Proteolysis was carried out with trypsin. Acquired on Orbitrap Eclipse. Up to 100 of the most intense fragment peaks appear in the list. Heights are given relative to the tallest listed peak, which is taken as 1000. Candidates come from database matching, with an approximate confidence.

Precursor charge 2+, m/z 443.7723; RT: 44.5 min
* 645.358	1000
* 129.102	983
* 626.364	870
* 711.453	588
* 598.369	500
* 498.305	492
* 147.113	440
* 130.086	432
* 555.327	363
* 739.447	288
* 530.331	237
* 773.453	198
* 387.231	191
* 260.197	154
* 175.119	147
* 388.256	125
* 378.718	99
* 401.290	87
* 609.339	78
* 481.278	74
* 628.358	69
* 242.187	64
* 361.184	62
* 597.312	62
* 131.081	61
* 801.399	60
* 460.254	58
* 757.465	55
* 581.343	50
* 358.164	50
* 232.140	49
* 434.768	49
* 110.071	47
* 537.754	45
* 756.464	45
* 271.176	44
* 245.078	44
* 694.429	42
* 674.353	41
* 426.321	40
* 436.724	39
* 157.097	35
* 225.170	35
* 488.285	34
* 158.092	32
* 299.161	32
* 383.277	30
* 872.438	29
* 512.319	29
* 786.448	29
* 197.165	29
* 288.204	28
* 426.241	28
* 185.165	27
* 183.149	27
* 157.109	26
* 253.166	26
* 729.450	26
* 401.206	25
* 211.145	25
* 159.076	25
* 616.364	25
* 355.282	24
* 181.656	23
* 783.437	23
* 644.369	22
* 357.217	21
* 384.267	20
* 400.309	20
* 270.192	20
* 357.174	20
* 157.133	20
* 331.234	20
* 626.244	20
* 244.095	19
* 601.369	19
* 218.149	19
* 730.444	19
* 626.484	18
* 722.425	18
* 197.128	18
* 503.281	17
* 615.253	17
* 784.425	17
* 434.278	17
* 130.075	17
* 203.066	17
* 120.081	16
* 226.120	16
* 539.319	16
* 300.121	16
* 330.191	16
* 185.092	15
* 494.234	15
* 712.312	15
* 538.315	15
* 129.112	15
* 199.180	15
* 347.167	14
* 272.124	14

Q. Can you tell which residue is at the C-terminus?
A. Arginine [R].

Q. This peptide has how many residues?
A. Length: 7 residues.

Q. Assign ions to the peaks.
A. 175.119 y1, 288.204 y2, 401.290 y3, 530.331 y4, 645.358 y5, 773.453 y6, 387.231 y6++, 242.187 b2, 357.217 b3, 157.109 y1-H2O, 158.092 y1-NH3, 271.176 y2-NH3, 512.319 y4-H2O, 378.718 y6-NH3++, 434.768 p-H2O++, 358.164 int. DEL

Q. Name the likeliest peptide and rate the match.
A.
1. LKDELLR (99%)
Likely interfering peptide: RLIDGALK/2 at m/z 443.28, with 147.113 y1, 260.197 y2, 270.192 b2, 331.234 y3, 383.277 b3, 388.256 y4, 498.305 b4, 503.281 y5, 555.327 b5, 616.364 y6, 626.364 b6, 729.450 y7, 739.447 b7